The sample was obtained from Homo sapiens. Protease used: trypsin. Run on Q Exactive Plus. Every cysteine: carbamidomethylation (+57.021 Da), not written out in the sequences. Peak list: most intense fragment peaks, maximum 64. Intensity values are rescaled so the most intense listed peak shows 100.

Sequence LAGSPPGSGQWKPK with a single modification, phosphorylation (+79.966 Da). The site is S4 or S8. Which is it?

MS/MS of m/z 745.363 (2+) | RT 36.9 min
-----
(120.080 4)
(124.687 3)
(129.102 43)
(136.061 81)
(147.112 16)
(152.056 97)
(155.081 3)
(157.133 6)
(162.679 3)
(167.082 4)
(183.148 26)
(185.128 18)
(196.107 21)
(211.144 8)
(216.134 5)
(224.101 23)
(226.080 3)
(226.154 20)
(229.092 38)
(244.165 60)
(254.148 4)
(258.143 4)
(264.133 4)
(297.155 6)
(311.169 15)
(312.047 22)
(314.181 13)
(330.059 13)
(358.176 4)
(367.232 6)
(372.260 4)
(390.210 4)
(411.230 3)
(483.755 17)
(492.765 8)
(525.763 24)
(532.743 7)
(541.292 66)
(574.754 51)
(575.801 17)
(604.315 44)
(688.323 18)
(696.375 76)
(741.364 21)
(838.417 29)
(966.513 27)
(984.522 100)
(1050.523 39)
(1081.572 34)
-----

Site = S4; peptide = LAGS[Phospho]PPGSGQWKPK. The modification must be on S4, not on S8, to fit y10++ at 541.292, y9 at 984.522 and y10 at 1081.572.

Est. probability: 99%
Peak identities: y1-H2O = 129.102, y1 = 147.112, int. PG = 155.081, a2 = 157.133, b2 = 185.128, y2-H2O = 226.154, y2 = 244.165, b4-H3PO4 = 311.169, y3 = 372.260, y9-H2O++ = 483.755, y9++ = 492.765, y10++ = 541.292, y11-H3PO4++ = 575.801, y12-H3PO4++ = 604.315, prec-H3PO4++ = 696.375, y9-H2O = 966.513, y9 = 984.522, y10 = 1081.572